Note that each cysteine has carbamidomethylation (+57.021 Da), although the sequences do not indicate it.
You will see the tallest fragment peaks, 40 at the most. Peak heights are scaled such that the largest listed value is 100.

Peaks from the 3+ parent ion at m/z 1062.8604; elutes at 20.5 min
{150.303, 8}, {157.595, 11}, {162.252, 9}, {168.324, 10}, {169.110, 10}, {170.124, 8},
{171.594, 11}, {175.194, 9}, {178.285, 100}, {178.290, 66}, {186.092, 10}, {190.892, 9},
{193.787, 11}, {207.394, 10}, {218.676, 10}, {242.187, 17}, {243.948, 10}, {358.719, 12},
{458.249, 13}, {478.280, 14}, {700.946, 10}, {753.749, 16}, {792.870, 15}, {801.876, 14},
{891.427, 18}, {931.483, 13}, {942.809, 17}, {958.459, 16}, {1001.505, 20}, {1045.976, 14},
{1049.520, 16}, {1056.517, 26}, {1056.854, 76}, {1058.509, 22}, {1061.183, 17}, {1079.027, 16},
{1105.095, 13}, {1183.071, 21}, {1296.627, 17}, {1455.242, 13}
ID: ELSHKLDHEPSAEEIAEQLDKPVDDVSR (confidence 0.60); else other (confidence 0.40)
Matched peaks:
- 458.249: y8++
- 792.870: b14-H2O++
- 801.876: b14++
- 958.459: b17++
- 1049.520: y19++
- 1056.854: parent-H2O+++
- 1079.027: b19++
- 1296.627: y23++

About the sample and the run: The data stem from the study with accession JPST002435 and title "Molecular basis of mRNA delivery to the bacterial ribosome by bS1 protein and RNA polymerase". Taxon: Escherichia coli. Experimental condition: fraction: peptide SEC fraction 6. Cleavage enzyme: trypsin. The instrument was Orbitrap Fusion Lumos, and the fragmentation method was HCD.